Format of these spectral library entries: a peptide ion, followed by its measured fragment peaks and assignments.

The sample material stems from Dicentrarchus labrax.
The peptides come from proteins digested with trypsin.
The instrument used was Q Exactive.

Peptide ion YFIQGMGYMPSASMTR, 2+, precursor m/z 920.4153
[131.118,5]
[136.076,41] Imm-Y
[147.112,2]
[158.092,2] y1-NH3
[168.077,3]
[169.061,2]
[175.119,10] y1
[186.087,7] QG internal
[203.114,2]
[225.123,3]
[233.165,7] FI-CO internal
[242.150,16] IQ internal
[259.139,2] y2-NH3
[261.160,4] FI internal
[276.166,3] y2
[283.144,78] a2
[299.171,9] IQG internal
[300.101,4]
[311.139,78] b2
[317.128,5] QGM internal
[321.159,4]
[343.161,2] PSAS internal
[349.154,8]
[352.133,4] MGY internal
[354.213,3]
[357.123,6]
[368.161,3]
[381.159,2]
[389.219,3] FIQ internal
[407.207,4] y3
[424.223,10] b3
[435.170,2]
[441.250,3]
[462.237,3]
[463.164,4]
[492.191,8]
[494.239,8] y4
[496.219,3]
[499.200,2]
[520.186,11]
[565.276,4] y5
[609.302,4] b5
[610.232,2]
[647.319,3]
[651.226,3]
[652.308,4] y6
[689.328,2]
[699.801,5] y13-H2O++
[700.304,5] y13-H2O++ 13C
[731.349,2] y7-H2O
[732.336,8] y7-NH3
[749.360,100] y7
[880.401,51] y8
[1043.464,24] y9
[1082.471,2] y10-H2O
[1083.469,2] y10-NH3
[1100.486,93] y10
[1231.527,26] y11
[1271.528,3] y12-NH3
[1288.549,95] y12
[1398.604,5] y13-H2O
[1399.586,16] y13-NH3
[1416.606,28] y13
[1529.691,9] y14
Probability: 98%

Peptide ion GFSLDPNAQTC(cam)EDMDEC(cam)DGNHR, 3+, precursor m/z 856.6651
[177.095,8]
[177.102,100] a2
[184.108,9] PN-CO internal
[201.124,25] SL internal
[205.097,67] b2
[212.103,49] PN internal
[213.087,10] DP internal
[219.113,9]
[221.128,9]
[229.118,6] LD internal
[230.113,6] QT internal
[247.107,10]
[274.118,57] b3-H2O
[283.140,40] PNA internal
[292.129,62] b3
[312.178,10] y2
[316.150,42] SLD internal
[327.129,11] DPN internal
[355.161,8]
[359.207,16]
[387.202,15] b4-H2O
[389.146,7]
[398.167,23] DPNA internal
[405.107,9] C(cam)ED internal
[411.199,21] PNAQ internal
[474.235,9]
[483.242,75] y4
[494.235,9]
[502.229,11] b5-H2O
[512.247,7] PNAQT internal
[520.242,7] b5
[598.270,11] y5
[758.299,34] y6
[787.102,7]
[819.779,11] y13++
[869.328,9] y7-H2O
[875.305,8] y14-NH3++
[883.806,10] y14++
[887.341,54] y7
[899.319,6]
[916.343,14]
[919.328,8] y15++
[919.830,10] y15++ 13C
[976.349,9] y16++
[1002.368,22] y8
[1016.370,15] y17-NH3++
[1024.877,34] y17++
[1031.371,7]
[1082.392,8] y18++
[1133.414,29] y9
[1134.411,31] y9 13C
[1165.482,7]
[1248.433,27] y10
[1335.613,10]
[1359.480,7]
[1360.453,7] y11-NH3
[1377.478,24] y11
[1521.493,7]
[1537.508,33] y12
[1543.697,7]
[1638.560,31] y13
[1766.618,8] y14
[1770.936,7]
[1837.650,7] y15
Probability: 99%

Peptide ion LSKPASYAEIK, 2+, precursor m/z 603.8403
[84.045,5] Imm-E-H2O
[84.081,19] Imm-K-NH3
[86.097,40] Imm-L/I
[86.846,4]
[87.122,3]
[87.453,5]
[87.653,4]
[92.486,5]
[104.744,4]
[106.437,4]
[110.072,5]
[129.066,5]
[129.102,100] y1-H2O
[129.969,4]
[130.086,10] y1-NH3
[144.566,6]
[147.113,11] y1
[155.082,5]
[157.134,34]
[173.129,6] a2
[175.119,18]
[185.128,14]
[198.124,8]
[201.124,4] b2
[216.134,26]
[256.128,5] PAS internal
[260.197,9] y2
[283.353,4]
[304.162,8]
[315.058,5]
[332.766,4]
[350.972,4]
[388.870,6]
[398.681,4]
[403.229,6]
[420.927,5]
[439.734,6] y8++
[503.781,7] y9++
[573.263,4]
[619.269,10] PASYAE internal
[710.371,7] y6
[719.414,5]
[747.364,6]
[781.408,6] y7
[839.885,4]
[847.408,10]
[878.462,50] y8
[896.172,4]
[934.442,5]
[1021.469,15]
[1189.943,5]
[1204.751,6]
Probability: 99%

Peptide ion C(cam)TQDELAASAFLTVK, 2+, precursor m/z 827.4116
[120.081,40] Imm-F
[129.102,38] y1-H2O
[130.086,15] y1-NH3
[133.043,33] a1
[136.075,23]
[147.113,52] y1
[153.066,17]
[159.092,38]
[171.076,28]
[173.128,13] TV-CO internal
[175.119,17]
[186.087,22]
[189.069,13]
[197.129,16]
[199.181,43]
[201.123,18] TV internal
[207.113,27]
[212.103,14] TQ-H2O internal
[227.175,42]
[230.113,14] TQ internal
[234.090,38] a2
[235.107,12]
[243.134,13] EL internal
[244.093,14] QD internal
[253.093,27]
[262.085,39] b2
[298.118,12]
[311.135,13]
[335.149,13]
[343.234,43]
[347.228,36] y3
[350.134,35]
[356.218,16]
[360.195,11]
[372.133,21] b3-H2O
[390.144,23] b3
[427.255,12]
[434.217,24]
[458.258,11]
[460.312,24] y4
[487.160,12] b4-H2O
[505.171,17] b4
[533.286,14]
[607.380,19] y5
[616.203,11] b5-H2O
[634.214,20] b5
[634.334,26]
[678.417,17] y6
[705.371,19]
[765.450,44] y7
[820.398,15]
[836.486,56] y8
[879.396,11]
[899.519,15]
[907.524,100] y9
[934.439,38]
[986.549,38]
[1020.605,45] y10
[1033.509,13]
[1099.637,26]
[1149.650,20] y11
[1264.683,26] y12
[1375.712,13] y13-NH3
[1392.737,12] y13
Probability: 99%

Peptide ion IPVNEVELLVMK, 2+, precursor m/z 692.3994
[98.061,19]
[104.053,19] Imm-M
[110.071,9]
[120.081,29]
[129.102,31] y1-H2O
[130.065,6]
[130.086,20] y1-NH3
[136.076,12]
[147.113,38] y1
[159.092,22]
[169.134,100] PV-CO internal
[175.119,7]
[183.149,34] a2
[197.129,48] PV internal
[205.097,10]
[211.144,49] b2
[214.119,7] VN internal
[216.098,7] NE-CO internal
[227.102,6]
[244.093,12] NE internal
[277.154,7]
[278.153,52] y2
[310.213,8] b3
[311.171,22] PVN internal
[343.161,15] VNE internal
[356.218,7] ELL internal
[377.222,24] y3
[412.219,7]
[440.213,24] PVNE internal
[455.286,6] VELL internal
[472.204,11] NEVE internal
[475.287,6]
[490.306,15] y4
[499.297,8]
[532.728,14]
[539.282,12] PVNEV internal
[553.297,7] b5
[585.288,15]
[586.330,18]
[603.391,14] y5
[627.346,7] y11-NH3++
[635.857,44] y11++
[668.325,15] PVNEVE internal
[684.354,6]
[698.371,16]
[715.376,7]
[732.435,23] y6
[764.380,7] b7-NH3
[780.412,6]
[781.409,33] b7
[797.441,12]
[812.425,31]
[831.501,26] y7
[877.465,8] b8-NH3
[894.493,30] b8
[899.457,14]
[923.364,6]
[960.542,16] y8
[993.555,6]
[1007.573,6] b9
[1065.558,7]
[1074.586,74] y9
[1173.653,25] y10
[1270.708,9] y11
Probability: 99%